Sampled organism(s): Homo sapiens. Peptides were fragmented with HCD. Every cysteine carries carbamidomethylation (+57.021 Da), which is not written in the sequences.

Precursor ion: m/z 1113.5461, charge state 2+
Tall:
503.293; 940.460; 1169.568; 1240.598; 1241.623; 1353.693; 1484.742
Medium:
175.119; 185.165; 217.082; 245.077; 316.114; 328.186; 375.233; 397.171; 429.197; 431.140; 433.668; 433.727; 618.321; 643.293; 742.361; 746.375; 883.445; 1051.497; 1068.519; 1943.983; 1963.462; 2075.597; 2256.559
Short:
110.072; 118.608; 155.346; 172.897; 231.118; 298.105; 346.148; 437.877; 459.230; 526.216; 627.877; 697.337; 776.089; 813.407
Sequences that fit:
- VLDEADVMIATQGHQDQSIR	99%
Modifications: none | Formula: C92H152N28O34S | Calculated monoisotopic mass: 2225.0746 Da | Explained intensity: 76% | Backbone bonds with an ion: 14 of 19 | Residues whose order the peaks leave open: V1-D3, E4-D6, S18-I19
Labelled peaks: imm H at 110.072, y1 at 175.119, a2 at 185.165, internal DE-CO at 217.082, internal VM at 231.118, internal DE at 245.077, internal DEA-H2O at 298.105, internal DEA at 316.114, b3 at 328.186, y3 at 375.233, internal LDEA at 429.197, internal DEAD at 431.140, internal DVMI at 459.230, y4 at 503.293, y5 at 618.321, b6 at 643.293, b7 at 742.361, y6 at 746.375, y7 at 883.445, y8 at 940.460, y9-NH3 at 1051.497, y9 at 1068.519, y10 at 1169.568, y11 at 1240.598, y12 at 1353.693, y13 at 1484.742